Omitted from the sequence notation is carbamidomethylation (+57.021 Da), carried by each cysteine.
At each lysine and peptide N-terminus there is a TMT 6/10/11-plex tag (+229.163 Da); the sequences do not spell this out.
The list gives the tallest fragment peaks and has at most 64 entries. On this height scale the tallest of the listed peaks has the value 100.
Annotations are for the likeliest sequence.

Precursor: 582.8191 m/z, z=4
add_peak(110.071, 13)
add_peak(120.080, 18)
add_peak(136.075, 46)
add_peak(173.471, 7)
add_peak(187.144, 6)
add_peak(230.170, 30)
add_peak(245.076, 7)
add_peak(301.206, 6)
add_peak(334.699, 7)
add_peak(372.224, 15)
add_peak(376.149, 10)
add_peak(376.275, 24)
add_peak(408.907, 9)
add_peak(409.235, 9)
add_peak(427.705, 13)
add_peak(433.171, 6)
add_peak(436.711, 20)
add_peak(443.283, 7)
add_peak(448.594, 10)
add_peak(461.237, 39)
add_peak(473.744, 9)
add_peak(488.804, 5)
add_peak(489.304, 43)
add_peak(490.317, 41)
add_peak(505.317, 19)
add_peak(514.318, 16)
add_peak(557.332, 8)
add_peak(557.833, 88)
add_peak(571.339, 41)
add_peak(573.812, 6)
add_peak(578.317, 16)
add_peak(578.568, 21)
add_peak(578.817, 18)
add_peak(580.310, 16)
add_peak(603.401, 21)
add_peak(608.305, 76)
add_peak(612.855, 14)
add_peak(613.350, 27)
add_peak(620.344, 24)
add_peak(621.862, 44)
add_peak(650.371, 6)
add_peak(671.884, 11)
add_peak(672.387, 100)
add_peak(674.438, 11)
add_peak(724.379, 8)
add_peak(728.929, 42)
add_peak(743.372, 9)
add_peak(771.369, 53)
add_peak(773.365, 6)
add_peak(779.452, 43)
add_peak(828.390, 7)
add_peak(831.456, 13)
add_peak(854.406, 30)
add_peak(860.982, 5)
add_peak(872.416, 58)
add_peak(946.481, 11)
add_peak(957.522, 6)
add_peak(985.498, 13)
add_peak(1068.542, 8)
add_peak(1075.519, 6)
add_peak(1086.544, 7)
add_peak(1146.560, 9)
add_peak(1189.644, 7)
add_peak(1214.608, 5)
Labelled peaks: 376.275 is y1, 505.317 is y2, 620.344 is y3, 489.304 is y4^2, 557.833 is y5^2, 372.224 is y5^3, 621.862 is y6^2, 672.387 is y7^2, 448.594 is y7^3, 728.929 is y8^2, 779.452 is y9^2, 860.982 is y10^2, 301.206 is b1, 461.237 is b2, 608.305 is b3, 771.369 is b4, 872.416 is b5, 985.498 is b6, 1086.544 is b7, 1214.608 is b8, 612.855 is y6-H2O^2, 613.350 is y6-NH3^2, 854.406 is b5-H2O, 1068.542 is b7-H2O, 580.310 is a3, 743.372 is a4, 578.317 is parent-H2O^4, 578.568 is parent-NH3^4, 245.076 is internal-DE, 110.071 is immonium H, 120.080 is immonium F, 136.075 is immonium Y, 230.170 is tag ion, 578.817 is parent-NH3^4 13C
First choice: ACFYTLTQHKDEK
Conf.: firm, 99%
Next best: none close
Mods: only the fixed ones | Molecular formula: C96[13C]12H169N22[15N]3O29S | Precursor mass error: -3.4 ppm | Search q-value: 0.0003 | Source protein: GOLD domain-containing protein (CTHT_0061170, G0SF86) | Taxon: Chaetomium thermophilum | Precursor neutral mass: 2327.247 Da | Stretches of unproven order: none

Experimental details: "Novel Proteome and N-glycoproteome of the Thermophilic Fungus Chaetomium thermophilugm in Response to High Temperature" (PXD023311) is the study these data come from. Sample source (organism): Thermochaetoides thermophila. Recorded for this sample: strain: CGMCC 3.17990; material: mycelium; medium: CCM medium; time: 3 days growth; temperature: 30, 50 and 55 °C mixed in one TMT set; fraction: 12. Cleaved with trypsin. Spectra were recorded on Q Exactive Plus using HCD fragmentation.